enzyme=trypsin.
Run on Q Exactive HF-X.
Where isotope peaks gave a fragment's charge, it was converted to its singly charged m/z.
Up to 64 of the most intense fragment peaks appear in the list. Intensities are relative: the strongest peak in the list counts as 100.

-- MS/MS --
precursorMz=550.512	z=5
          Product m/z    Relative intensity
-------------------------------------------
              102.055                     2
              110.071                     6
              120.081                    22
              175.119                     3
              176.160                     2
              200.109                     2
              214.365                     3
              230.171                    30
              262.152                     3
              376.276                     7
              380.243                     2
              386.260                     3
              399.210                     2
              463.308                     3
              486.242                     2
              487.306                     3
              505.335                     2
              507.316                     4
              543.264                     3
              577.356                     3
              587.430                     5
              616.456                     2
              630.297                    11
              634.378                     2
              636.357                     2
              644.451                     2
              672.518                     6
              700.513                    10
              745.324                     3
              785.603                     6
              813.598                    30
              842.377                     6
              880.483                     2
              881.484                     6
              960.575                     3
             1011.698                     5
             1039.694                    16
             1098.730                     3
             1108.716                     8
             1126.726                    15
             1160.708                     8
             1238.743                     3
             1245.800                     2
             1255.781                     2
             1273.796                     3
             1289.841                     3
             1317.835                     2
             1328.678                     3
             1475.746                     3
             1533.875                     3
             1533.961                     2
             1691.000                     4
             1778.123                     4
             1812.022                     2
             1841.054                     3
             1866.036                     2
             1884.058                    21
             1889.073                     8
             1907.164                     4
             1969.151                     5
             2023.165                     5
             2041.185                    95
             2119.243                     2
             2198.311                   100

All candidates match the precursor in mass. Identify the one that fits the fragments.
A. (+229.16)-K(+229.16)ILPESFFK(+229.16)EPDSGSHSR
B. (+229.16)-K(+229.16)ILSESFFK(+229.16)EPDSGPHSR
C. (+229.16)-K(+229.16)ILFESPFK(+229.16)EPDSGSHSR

Choice A, (+229.16)-K(+229.16)ILPESFFK(+229.16)EPDSGSHSR.

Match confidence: secure, 99%
Fragment ions: 230.171 = tag ion, 813.598 = b3, 120.081 = immonium F, 1039.694 = b5, 1126.726 = b6, 630.297 = y6, 700.513 = b2, 1108.716 = b6-H2O, 842.377 = y8, 785.603 = a3, 672.518 = a2, 110.071 = immonium H, 587.430 = b1, 1011.698 = a5, 1778.123 = b9, 1907.164 = b10, 1273.796 = b7, 262.152 = y2, 1098.730 = a6, 175.119 = y1, 543.264 = y5, 1328.678 = y10, 745.324 = y7, 1475.746 = y11, 399.210 = y3, 1245.800 = a7, 486.242 = y4, 2119.243 = b12, 1255.781 = b7-H2O, 634.378 = int. FK(+229.16)E, 200.109 = y3²⁺, 102.055 = immonium E